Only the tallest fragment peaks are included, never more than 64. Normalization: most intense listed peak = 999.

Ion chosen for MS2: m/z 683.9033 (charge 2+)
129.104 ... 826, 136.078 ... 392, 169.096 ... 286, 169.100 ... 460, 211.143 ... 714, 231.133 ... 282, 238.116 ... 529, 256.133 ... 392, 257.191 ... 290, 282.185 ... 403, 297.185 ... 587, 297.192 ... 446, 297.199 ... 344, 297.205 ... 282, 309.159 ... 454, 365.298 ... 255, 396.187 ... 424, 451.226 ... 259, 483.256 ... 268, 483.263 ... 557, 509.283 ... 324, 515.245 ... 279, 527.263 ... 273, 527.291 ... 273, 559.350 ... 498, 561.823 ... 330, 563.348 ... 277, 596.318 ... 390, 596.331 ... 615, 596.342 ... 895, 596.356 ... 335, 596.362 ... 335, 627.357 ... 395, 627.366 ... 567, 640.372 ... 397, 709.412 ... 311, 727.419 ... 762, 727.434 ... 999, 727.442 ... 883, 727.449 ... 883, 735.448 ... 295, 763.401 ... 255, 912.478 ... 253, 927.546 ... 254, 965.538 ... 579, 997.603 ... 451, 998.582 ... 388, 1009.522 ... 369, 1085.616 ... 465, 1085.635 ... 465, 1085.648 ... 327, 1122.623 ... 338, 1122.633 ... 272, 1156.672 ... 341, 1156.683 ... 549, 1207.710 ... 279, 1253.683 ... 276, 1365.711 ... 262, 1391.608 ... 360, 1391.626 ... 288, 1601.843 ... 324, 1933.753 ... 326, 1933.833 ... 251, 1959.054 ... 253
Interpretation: LPASASLPAKADLL
Confidence: 0.99
Calculated mass: 1365.7868 Da
Precursor mass error: +3.9 ppm
Matched intensity: 28%
Bonds covered: 9 of 13
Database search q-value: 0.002
Protein match: Amino acid transporter heavy chain SLC3A2 (SLC3A2, P08195)
Protein positions: 583-596
Order taken from the database: P8-A9, K10-D12
Explained peaks:
559.350 y5+
727.434 y7+
927.546 y9+
998.582 y10+
1085.616 y11+
1156.672 y12+
627.357 y13++
211.143 b2+
282.185 b3+
527.291 b6+
640.372 b7+
1122.623 b12+
709.412 y7-H2O+
297.192 PAK internal
483.256 PAKAD internal
596.342 PAKADL internal

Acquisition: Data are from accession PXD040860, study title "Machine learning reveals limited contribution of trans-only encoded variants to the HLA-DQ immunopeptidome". Taxon: Homo sapiens. Experimental condition: run type: fraction series; strain: IHW09043; material: HLA-homozygous B lymphoblastoid cells; medium: RPMI with 15% fetal bovine serum and sodium pyruvate; extract: HLA-DQ-bound peptides (SPVL3 antibody affinity eluate); fraction: RP-HPLC fraction 22. Was there a digestion step? No, the peptides were measured without protease treatment. The measurements were made on TripleTOF 5600.